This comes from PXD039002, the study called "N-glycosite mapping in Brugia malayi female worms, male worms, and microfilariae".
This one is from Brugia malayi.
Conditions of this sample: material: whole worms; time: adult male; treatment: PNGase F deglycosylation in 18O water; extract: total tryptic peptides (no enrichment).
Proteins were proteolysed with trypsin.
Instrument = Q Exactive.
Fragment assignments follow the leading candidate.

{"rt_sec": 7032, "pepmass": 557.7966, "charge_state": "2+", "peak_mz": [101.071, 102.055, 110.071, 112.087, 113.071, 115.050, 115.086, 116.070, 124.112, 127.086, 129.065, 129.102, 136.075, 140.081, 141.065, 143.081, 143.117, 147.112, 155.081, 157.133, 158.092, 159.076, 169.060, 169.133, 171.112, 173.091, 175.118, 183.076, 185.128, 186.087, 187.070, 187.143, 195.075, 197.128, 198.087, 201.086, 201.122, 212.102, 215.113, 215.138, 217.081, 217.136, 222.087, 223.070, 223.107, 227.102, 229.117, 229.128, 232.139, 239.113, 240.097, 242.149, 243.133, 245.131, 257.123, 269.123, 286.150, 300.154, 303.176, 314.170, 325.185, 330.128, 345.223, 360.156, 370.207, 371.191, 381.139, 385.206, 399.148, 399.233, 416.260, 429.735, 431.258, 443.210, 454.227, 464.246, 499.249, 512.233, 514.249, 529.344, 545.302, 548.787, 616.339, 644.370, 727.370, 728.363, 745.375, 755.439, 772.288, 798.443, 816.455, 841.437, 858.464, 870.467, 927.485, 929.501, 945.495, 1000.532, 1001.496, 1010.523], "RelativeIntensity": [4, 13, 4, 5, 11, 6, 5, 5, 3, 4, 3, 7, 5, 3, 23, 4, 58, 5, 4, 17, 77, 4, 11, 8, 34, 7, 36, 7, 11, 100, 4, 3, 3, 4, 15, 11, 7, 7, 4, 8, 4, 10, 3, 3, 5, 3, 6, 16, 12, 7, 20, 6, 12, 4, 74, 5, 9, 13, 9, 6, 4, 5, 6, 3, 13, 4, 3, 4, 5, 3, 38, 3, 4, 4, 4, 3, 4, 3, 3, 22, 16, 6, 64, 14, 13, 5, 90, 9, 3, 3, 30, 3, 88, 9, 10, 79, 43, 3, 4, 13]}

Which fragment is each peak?
y1 175.118 | y2 303.176 | y3 416.260 | y4 545.302 | y5 616.339 | y6 745.375 | y7 858.464 | y7^2 429.735 | y8 929.501 | y9 1000.532 | b2 186.087 | b3 257.123 | b4 370.207 | b5 499.249 | y2-NH3 286.150 | y3-NH3 399.233 | y6-H2O 727.370 | y7-NH3 841.437 | b2-NH3 169.060 | b3-H2O 239.113 | b3-NH3 240.097 | a2 158.092 | a3 229.128 | p-H2O^2 548.787 | int AA-CO 115.086 | int AA 143.081 | int AL-CO 157.133 | int EA-CO 173.091 | int EA-H2O 183.076 | int AL 185.128 | int EA 201.086 | int LE-CO 215.138 | int LQ 242.149 | int LE 243.133 | int ALE 314.170 | int EAE 330.128 | int ELQ 371.191 | int AALE 385.206 | int LEAE 443.210 | immonium Q 101.071 | immonium E 102.055 | immonium R-NH3 112.087

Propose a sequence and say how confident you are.
NAALEAELQR
Probability: 99%